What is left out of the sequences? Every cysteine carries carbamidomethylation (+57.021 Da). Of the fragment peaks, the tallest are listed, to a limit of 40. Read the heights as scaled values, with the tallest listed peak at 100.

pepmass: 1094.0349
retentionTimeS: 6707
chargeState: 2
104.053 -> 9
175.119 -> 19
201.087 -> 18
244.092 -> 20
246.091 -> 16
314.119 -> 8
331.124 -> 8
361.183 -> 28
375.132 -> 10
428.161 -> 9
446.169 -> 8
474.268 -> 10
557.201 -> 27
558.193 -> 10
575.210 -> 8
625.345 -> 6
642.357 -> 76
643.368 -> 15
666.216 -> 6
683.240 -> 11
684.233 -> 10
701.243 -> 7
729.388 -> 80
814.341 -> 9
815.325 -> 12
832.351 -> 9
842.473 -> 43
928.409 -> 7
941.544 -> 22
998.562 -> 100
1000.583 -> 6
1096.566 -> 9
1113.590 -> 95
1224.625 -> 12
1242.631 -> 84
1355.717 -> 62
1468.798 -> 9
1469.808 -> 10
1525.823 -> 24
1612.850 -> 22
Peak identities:
175.119	y1
361.183	y3
474.268	y4
642.357	y6
729.388	y7
842.473	y8
941.544	y9
998.562	y10
1113.590	y11
1242.631	y12
1355.717	y13
1468.798	y14
1525.823	y15
1612.850	y16
201.087	b2
446.169	b4
575.210	b5
832.351	b8
1096.566	y11-NH3
1224.625	y12-H2O
314.119	b3-H2O
428.161	b4-H2O
557.201	b5-H2O
814.341	b8-H2O
815.325	b8-NH3
928.409	b9-NH3
244.092	int(NE)
246.091	int(MN)
331.124	int(NES)
375.132	int(MNE)
104.053	imm(M)
1469.808	y14+i
Proposed sequence: EAMNESGLLEN(+0.98)GVISPALGER
P(correct): 99%
Modifications: deamidation on N11 | Elemental formula: C91H151N25O35S | Calculated mass: 2186.0525 Da | Error: +1.2 ppm | Cleavages seen: 16 of 20 | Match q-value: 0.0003 | Protein: 3-oxoacyl-[acyl-carrier-protein] synthase 2 (fabF, A0AAI8MLC1) | Protein positions: 82-102 | Species: Helicobacter cinaedi | Precursor neutral mass: 2186.055 Da

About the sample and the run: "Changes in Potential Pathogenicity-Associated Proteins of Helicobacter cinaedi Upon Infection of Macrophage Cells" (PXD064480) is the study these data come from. Organism of origin: Helicobacter cinaedi CCUG 18818 = ATCC BAA-847. Experimental condition: strain: ATCC BAA-847. The sample was digested using trypsin. Acquisition instrument: Q Exactive HF.